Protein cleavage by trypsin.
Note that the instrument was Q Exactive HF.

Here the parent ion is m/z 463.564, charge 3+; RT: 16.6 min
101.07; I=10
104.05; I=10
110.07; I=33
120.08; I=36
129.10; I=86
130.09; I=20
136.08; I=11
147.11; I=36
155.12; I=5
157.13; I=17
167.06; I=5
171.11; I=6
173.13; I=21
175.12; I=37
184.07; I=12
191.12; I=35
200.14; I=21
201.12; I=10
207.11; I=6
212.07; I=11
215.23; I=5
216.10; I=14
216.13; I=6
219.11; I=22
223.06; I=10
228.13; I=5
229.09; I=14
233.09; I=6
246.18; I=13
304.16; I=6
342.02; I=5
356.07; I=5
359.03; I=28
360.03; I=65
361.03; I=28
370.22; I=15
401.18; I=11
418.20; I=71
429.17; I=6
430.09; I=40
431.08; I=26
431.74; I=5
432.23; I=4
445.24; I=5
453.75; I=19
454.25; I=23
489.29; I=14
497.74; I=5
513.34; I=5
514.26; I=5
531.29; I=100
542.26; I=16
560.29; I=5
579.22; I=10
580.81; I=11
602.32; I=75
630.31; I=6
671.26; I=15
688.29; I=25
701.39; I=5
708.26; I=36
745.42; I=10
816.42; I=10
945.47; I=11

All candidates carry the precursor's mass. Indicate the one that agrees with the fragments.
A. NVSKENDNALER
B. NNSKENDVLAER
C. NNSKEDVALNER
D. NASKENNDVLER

The answer is NNSKEDVALNER, option C. Matched fragment ions of the b and y series: 3 for A, 6 for B, 11 for C and 2 for D.

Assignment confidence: 0.99
Ions assigned:
  175.12 y1
  212.07 b2-NH3
  229.09 b2
  304.16 y2
  401.18 y3-NH3
  418.20 y3
  514.26 y4-NH3
  531.29 y4
  580.81 y10++
  602.32 y5
  671.26 b6-NH3
  688.29 b6
  701.39 y6
  816.42 y7
  945.47 y8